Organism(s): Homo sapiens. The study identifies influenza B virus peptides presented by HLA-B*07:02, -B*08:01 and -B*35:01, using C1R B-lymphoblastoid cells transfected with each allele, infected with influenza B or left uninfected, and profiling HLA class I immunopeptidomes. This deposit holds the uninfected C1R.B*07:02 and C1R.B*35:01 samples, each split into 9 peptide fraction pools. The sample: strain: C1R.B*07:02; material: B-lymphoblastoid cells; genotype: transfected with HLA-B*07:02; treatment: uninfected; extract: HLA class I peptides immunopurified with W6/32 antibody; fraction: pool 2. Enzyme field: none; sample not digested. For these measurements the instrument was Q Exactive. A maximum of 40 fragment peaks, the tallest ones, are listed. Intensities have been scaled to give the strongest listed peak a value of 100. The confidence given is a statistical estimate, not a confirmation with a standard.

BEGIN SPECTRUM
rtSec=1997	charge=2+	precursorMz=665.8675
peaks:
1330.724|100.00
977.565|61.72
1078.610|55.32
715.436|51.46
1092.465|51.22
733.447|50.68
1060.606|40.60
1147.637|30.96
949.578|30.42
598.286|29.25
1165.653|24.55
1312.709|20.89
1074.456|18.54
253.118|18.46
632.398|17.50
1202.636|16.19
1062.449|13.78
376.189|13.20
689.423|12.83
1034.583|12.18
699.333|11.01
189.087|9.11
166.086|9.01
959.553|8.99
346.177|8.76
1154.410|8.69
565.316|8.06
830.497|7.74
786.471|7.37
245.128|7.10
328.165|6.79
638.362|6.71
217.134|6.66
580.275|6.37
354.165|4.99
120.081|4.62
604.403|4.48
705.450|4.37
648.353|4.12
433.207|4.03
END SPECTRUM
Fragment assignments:
120.081 imm F
166.086 y1
189.087 int TS
217.134 int PF-CO
245.128 int PF
253.118 y2
328.165 int TPF-H2O
346.177 int TPF
354.165 y3
433.207 int PFTS
580.275 y5-H2O
598.286 y5
604.403 a5
632.398 b5
699.333 y6
705.450 a6
715.436 b6-H2O
733.447 b6
830.497 b7
959.553 b8-H2O
977.565 b8
1060.606 b9-H2O
1078.610 b9
1147.637 b10-H2O
1165.653 b10
1202.636 y10
1330.724 precursor
ID: KPRHITPFTSF - firm
Modified residues: none | Chemical formula: C63H95N17O15 | Error: +0.8 ppm | Precursor neutral mass: 1329.720 Da | Residues whose order the peaks leave open: P2-I5